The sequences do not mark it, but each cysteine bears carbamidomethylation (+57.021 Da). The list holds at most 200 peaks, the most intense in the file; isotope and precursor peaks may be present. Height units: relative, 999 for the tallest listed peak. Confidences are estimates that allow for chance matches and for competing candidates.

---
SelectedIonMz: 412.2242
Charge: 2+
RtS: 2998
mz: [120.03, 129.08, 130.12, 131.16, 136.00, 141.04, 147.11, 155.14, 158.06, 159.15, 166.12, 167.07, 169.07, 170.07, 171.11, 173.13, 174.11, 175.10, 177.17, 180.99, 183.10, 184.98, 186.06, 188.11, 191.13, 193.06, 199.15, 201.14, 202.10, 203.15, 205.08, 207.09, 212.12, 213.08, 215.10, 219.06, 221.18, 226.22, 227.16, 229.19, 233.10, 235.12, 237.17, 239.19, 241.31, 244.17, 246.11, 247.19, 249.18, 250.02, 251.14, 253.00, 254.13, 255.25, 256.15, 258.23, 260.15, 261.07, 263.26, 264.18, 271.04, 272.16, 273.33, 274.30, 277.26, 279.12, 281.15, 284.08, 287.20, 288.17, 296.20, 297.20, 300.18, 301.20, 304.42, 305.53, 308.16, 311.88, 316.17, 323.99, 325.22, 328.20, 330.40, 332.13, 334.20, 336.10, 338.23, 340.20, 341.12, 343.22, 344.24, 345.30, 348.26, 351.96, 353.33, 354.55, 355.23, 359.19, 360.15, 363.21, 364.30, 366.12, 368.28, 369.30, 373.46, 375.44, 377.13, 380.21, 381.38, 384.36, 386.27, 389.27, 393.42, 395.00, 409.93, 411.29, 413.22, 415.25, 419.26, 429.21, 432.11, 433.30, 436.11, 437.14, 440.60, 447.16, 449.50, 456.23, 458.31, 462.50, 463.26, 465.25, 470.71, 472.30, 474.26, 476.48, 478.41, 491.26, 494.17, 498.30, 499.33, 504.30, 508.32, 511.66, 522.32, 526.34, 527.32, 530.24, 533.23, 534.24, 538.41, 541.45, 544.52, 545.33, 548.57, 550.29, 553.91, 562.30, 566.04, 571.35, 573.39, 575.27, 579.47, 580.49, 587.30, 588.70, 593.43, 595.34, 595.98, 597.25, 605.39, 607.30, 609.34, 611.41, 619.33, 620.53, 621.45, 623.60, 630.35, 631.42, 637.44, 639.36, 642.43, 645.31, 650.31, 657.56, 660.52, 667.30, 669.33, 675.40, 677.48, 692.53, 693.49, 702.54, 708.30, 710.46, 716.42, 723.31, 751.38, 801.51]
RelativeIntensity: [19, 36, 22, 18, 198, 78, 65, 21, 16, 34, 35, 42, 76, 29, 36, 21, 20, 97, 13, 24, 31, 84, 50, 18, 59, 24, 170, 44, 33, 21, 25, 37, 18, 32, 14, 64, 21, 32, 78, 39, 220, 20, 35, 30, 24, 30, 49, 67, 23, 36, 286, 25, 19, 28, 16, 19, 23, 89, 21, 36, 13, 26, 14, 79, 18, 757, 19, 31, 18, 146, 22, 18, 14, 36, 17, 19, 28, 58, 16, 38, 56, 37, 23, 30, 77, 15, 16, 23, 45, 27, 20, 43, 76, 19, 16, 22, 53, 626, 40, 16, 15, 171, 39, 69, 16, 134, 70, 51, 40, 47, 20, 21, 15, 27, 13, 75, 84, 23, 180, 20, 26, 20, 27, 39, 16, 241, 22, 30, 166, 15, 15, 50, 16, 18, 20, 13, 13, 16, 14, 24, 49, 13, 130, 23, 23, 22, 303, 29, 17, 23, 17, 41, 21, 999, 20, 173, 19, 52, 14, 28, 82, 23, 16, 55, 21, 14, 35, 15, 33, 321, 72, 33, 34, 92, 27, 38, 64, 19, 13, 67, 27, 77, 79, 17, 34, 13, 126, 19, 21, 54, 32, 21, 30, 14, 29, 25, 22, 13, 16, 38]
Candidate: YDSVALR, probability 0.99
Modified residues: none
Formula: C36H58N10O12
Precursor error: +12.5 ppm
Bonds covered: 6 of 6
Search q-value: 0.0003
Observed mass: 822.434 Da
Order not fixed by the main ion series: none
Peaks accounted for: y1 = 175.10 | a2 = 251.14 | b2-H2O = 261.07 | b2 = 279.12 | y2 = 288.17 | y3 = 359.19 | y3 isotope = 360.15 | b3 = 366.12 | b4-H2O = 447.16 | y4 = 458.31 | b4 = 465.25 | y5 = 545.33 | y6 = 660.52

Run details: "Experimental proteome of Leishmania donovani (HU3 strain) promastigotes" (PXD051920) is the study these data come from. The sample was sourced from Leishmania donovani. The enzyme used for digestion was trypsin. Data were collected on LTQ Orbitrap Velos. MS2 resolution: low (0.5 m/z tolerance).